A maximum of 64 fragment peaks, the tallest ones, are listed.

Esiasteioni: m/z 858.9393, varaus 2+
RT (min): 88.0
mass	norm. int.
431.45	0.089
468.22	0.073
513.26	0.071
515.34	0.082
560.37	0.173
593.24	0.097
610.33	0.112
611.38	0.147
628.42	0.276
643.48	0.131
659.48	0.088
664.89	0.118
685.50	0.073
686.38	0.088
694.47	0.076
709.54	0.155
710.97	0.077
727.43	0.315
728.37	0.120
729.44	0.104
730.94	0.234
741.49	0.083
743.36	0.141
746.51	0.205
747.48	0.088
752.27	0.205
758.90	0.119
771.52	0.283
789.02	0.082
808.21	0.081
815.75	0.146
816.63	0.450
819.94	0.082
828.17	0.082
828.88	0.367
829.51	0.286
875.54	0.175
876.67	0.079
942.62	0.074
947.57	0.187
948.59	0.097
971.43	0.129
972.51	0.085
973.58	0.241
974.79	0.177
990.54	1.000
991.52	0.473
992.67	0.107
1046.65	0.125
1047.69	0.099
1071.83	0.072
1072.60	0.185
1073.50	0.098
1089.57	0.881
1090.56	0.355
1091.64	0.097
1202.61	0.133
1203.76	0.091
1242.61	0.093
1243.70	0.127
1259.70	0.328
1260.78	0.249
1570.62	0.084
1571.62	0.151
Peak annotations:
* 431.45 = y3 +K(carb)LK
* 560.37 = y4 +E
* 659.48 = y5 +V
* 746.51 = y6 +S
* 875.54 = y7 +E
* 990.54 = y8 +D
* 1089.57 = y9 +V
* 1202.61 = y10 +L
* 1259.70 = y11 +G
* 694.47 = y12++ +Q
* 515.34 = b5
* 628.42 = b6 +L
* 727.43 = b7 +V
* 971.43 = b9 +DE
* 1072.60 = y9-NH3
* 685.50 = y12-H2O++
* 610.33 = b6-H2O
* 611.38 = b6-NH3
* 728.37 = b7 M+1
* 747.48 = y6 M+1
* 876.67 = y7 M+1
* 991.52 = y8 M+1
* 1073.50 = y9-NH3 M+1
* 1090.56 = y9 M+1
* 1203.76 = y10 M+1
* 1260.78 = y11 M+1
Best hit: DVDQGLVDESVEK(carb)LK
Confidence: fairly high
Intensity explained: 53%
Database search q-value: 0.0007

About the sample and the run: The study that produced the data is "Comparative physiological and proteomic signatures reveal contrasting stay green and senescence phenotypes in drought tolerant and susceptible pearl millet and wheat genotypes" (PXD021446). Species listed for the study: Triticum aestivum and [Pennisetum] glaucum subsp. monodii. The proteins underwent trypsin digestion. Acquisition: CID on LTQ Orbitrap Elite. Low-resolution MS/MS; allow 0.5 m/z on fragment masses.